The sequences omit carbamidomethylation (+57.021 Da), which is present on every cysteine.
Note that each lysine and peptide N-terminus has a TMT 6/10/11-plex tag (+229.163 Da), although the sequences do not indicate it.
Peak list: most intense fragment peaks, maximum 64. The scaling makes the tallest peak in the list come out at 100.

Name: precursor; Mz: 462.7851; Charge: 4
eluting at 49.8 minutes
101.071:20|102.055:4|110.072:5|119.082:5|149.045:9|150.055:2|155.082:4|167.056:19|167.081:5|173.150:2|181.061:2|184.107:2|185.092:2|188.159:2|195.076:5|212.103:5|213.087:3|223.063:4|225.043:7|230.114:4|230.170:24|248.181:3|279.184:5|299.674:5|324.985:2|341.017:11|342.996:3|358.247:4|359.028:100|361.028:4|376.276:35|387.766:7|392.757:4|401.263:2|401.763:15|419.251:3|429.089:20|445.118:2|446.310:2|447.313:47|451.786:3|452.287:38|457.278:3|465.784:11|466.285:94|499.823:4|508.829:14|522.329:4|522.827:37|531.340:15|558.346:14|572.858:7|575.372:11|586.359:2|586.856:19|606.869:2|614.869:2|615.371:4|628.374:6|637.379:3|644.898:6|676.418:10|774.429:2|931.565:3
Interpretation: AKGSELQTQAK
Reliability: 0.99
Could also be: none found
PTMs: only the fixed ones
Formula: C72[13C]12H145N18[15N]3O24
Theoretical neutral mass: 1847.1085 Da
Error: +1.5 ppm
Intensity explained: 50%
Cleavages seen: 8 of 10
Taxon: Bos taurus
Fragment matches: {"101.071": "imm Q", "102.055": "imm E", "212.103": "int QT-18", "230.114": "int QT", "230.170": "whole tag", "358.247": "b3^2+", "376.276": "y1", "392.757": "b4-18^2+", "401.763": "b4^2+", "447.313": "y2", "457.278": "b5-18^2+", "466.285": "b5^2+", "522.827": "b6^2+", "558.346": "y3-17", "575.372": "y3", "586.856": "b7^2+", "628.374": "b8-18^2+", "637.379": "b8^2+", "676.418": "y4", "931.565": "b5"}

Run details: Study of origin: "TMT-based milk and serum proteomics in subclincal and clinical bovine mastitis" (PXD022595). The origin of the sample is Bos taurus. Sample details: material: serum. The digesting enzyme was trypsin. Mass spectrometer: Q Exactive.